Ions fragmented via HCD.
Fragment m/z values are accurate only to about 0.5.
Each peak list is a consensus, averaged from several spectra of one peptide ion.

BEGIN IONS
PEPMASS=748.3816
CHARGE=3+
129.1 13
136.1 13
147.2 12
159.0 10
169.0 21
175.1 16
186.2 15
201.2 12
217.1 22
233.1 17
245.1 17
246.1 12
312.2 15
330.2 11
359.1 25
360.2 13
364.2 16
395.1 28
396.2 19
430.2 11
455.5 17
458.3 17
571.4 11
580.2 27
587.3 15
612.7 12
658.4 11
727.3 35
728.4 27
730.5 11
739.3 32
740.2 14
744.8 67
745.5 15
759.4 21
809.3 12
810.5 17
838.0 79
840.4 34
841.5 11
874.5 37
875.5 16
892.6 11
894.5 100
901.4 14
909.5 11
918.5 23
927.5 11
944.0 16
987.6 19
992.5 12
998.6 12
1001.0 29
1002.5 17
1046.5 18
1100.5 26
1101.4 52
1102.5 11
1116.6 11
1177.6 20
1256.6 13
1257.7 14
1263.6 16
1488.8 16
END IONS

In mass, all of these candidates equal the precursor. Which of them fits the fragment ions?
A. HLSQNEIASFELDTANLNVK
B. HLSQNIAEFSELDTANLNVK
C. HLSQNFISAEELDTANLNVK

Option C. The b and y ion matches total 12 for A, 12 for B and 16 for C.

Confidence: 99%
Interpreted peaks: 874.5 [y8] | 727.3 [b6] | 840.4 [b7] | 580.2 [b5] | 759.4 [y7] | 987.6 [y9] | 364.2 [b6^2] | 875.5 [y8 M+1] | 587.3 [y5] | 1256.6 [b11] | 129.1 [y1-H2O] | 360.2 [y3] | 998.6 [b9] | 147.2 [y1] | 658.4 [y6] | 841.5 [b7 M+1] | 1116.6 [y10] | 927.5 [b8] | 909.5 [b8-H2O]